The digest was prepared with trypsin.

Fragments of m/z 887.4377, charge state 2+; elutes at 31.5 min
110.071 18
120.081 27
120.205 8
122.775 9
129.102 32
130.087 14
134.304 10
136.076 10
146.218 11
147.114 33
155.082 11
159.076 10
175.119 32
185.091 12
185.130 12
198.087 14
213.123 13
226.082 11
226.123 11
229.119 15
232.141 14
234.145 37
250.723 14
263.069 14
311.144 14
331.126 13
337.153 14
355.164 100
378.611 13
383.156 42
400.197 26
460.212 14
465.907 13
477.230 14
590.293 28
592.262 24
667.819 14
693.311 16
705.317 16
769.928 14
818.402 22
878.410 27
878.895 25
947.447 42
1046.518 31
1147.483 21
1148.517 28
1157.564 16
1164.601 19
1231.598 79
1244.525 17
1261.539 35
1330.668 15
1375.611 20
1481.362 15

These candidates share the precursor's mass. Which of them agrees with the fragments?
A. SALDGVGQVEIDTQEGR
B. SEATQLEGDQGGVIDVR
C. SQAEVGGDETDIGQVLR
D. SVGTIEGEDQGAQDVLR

SALDGVGQVEIDTQEGR, candidate A.

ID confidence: 0.99
Labelled peaks: 159.076 -> b2; 175.119 -> y1; 232.141 -> y2; 590.293 -> y5; 705.317 -> y6; 818.402 -> y7; 947.447 -> y8; 1046.518 -> y9; 1231.598 -> y11; 1330.668 -> y12